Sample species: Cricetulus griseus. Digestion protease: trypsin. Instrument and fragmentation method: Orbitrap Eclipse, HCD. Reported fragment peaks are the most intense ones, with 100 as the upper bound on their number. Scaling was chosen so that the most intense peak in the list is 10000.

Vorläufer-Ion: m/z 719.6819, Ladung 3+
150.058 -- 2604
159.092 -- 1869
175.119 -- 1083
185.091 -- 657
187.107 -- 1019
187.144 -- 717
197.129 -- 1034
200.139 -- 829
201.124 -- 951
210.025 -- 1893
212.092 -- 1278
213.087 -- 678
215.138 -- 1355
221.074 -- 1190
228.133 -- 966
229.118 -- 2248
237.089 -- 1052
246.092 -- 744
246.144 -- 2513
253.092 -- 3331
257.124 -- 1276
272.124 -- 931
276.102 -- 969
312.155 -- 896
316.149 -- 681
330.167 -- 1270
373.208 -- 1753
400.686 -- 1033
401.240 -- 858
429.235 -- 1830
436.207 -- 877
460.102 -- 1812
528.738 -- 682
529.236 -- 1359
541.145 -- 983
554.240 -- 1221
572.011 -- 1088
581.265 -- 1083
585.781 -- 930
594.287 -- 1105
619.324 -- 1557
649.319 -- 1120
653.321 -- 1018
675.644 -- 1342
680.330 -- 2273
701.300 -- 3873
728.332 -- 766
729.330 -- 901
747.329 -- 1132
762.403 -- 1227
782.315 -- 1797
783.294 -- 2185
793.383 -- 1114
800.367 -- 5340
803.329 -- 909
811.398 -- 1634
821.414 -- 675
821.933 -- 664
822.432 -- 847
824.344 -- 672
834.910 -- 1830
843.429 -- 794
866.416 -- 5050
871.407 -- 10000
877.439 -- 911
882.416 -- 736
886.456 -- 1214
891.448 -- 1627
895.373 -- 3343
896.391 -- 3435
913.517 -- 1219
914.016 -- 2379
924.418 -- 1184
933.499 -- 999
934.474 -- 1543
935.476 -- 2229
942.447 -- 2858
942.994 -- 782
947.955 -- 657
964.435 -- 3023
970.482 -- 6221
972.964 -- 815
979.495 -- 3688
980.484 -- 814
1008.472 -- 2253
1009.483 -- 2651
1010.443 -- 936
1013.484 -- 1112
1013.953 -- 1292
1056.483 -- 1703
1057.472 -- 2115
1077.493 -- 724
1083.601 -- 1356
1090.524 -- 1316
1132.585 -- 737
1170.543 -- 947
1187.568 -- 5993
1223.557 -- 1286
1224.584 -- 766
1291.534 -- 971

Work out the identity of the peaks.
246.144: y2 +NL, 747.329: y7, 1090.524: y10 +TKN, 1187.568: y11 +P, 594.287: y11^2+, 253.092: b2 +DH, 554.240: b5 +PFG, 701.300: b6 +F, 800.367: b7 +V, 400.686: b7^2+, 871.407: b8 +A, 436.207: b8^2+, 970.482: b9 +V, 1013.484: b19^2+, 228.133: y2-H2O, 229.118: y2-NH3, 729.330: y7-H2O, 1170.543: y11-NH3, 585.781: y11-NH3^2+, 882.416: b17-NH3^2+, 947.955: b18-NH3^2+, 619.324: int. PFGFVA, 653.321: int. PTKNPD

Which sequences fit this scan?
DHPFGFVAVPTKNPDGTMNL (99%)